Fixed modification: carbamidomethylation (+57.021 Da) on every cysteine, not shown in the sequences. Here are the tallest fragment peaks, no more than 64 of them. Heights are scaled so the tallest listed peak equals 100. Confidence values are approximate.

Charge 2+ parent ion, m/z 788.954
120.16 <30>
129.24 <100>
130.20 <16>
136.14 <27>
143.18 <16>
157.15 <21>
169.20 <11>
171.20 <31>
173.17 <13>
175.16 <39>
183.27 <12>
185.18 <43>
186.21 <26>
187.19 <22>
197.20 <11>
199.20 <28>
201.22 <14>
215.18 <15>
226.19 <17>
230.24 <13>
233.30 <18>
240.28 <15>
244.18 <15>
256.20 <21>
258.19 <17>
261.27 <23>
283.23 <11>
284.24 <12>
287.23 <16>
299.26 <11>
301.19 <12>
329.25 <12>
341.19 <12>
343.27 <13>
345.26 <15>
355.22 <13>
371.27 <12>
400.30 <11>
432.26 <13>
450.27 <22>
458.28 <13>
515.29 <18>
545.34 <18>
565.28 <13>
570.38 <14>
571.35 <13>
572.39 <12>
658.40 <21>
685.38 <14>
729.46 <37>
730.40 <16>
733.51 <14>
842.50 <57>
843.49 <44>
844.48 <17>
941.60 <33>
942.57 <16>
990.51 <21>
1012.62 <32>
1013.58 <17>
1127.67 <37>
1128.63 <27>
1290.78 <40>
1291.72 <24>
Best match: TGKYDAVIALGTVIR 0.99
Formula: C71H121N19O21
Monoisotopic mass: 1575.8984 Da
Share of listed intensity explained: 38%
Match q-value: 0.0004
Protein: 6,7-dimethyl-8-ribityllumazine synthase (ribH, P61717)
Species: Escherichia coli
Observed mass: 1575.893 Da
Order not fixed by the main ion series: T1-K3, G11-I14
Fragment ions:
120.16 <30> "n/a"
129.24 <100> "n/a"
130.20 <16> "n/a"
136.14 <27> "Y immonium"
143.18 <16> "n/a"
157.15 <21> "y1-H2O"
169.20 <11> "n/a"
171.20 <31> "n/a"
173.17 <13> "n/a"
175.16 <39> "y1"
183.27 <12> "n/a"
185.18 <43> "n/a"
186.21 <26> "n/a"
187.19 <22> "n/a"
197.20 <11> "n/a"
199.20 <28> "n/a"
201.22 <14> "n/a"
215.18 <15> "n/a"
226.19 <17> "n/a"
230.24 <13> "n/a"
233.30 <18> "n/a"
240.28 <15> "n/a"
244.18 <15> "n/a"
256.20 <21> "n/a"
258.19 <17> "n/a"
261.27 <23> "n/a"
283.23 <11> "n/a"
284.24 <12> "n/a"
287.23 <16> "b3"
299.26 <11> "n/a"
301.19 <12> "n/a"
329.25 <12> "n/a"
341.19 <12> "n/a"
343.27 <13> "n/a"
345.26 <15> "n/a"
355.22 <13> "n/a"
371.27 <12> "n/a"
400.30 <11> "n/a"
432.26 <13> "b4-H2O"
450.27 <22> "b4"
458.28 <13> "n/a"
515.29 <18> "n/a"
545.34 <18> "y5"
565.28 <13> "b5"
570.38 <14> "n/a"
571.35 <13> "n/a"
572.39 <12> "n/a"
658.40 <21> "y6"
685.38 <14> "n/a"
729.46 <37> "y7"
730.40 <16> "y7 13C"
733.51 <14> "n/a"
842.50 <57> "y8"
843.49 <44> "n/a"
844.48 <17> "n/a"
941.60 <33> "y9"
942.57 <16> "y9 13C"
990.51 <21> "n/a"
1012.62 <32> "y10"
1013.58 <17> "y10 13C"
1127.67 <37> "y11"
1128.63 <27> "y11 13C"
1290.78 <40> "y12"
1291.72 <24> "y12 13C"

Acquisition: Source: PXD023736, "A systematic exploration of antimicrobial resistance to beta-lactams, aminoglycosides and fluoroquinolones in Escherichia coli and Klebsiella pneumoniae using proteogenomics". Organism: Escherichia coli. Sample details: material: cell pellet; medium: Mueller-Hinton II broth; time: overnight culture. Digest: trypsin. Mass spectrometer: Orbitrap Fusion Lumos. Fragmentation method: HCD. Low-resolution MS/MS; allow 0.5 m/z on fragment masses.